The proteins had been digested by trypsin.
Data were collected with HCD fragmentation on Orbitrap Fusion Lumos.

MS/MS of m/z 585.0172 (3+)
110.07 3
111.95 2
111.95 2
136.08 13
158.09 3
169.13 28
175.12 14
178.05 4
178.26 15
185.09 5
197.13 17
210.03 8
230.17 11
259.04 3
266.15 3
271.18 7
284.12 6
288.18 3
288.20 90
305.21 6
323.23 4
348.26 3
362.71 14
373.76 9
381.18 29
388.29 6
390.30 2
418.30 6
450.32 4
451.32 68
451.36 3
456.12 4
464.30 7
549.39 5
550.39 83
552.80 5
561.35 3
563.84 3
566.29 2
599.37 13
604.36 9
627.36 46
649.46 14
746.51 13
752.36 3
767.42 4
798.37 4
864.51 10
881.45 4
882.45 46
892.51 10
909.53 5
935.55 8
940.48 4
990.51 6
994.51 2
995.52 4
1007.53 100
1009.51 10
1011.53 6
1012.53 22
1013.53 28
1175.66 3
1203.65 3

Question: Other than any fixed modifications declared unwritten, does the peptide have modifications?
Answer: Yes, the peptide bears a TMTpro tag on K13.

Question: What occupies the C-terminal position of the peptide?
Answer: Lysine [K].

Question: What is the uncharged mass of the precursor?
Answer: Mass (neutral) 1752.030 Da, computed as (m/z − 1.00728) × 3.

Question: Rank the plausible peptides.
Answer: RPPLYPPADPVVK(tmtpro)
Certainty: firm

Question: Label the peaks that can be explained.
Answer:
imm Y 136.08
int(PV-CO) 169.13
int(PV) 197.13
int(PPA) 266.15
int(PAD) 284.12
intact tag 305.21
b_6²⁺ 362.71
y_4²⁺ 373.76
int(PPAD) 381.18
y_1 451.32
b_4 464.30
y_2 550.39
b_10²⁺ 552.80
y_8²⁺ 563.84
a_5 599.37
b_5 627.36
y_3 649.46
y_4 746.51
a_8 864.51
b_8 892.51
b_9-NH3 990.51
b_9 1007.53
a_11 1175.66
b_11 1203.65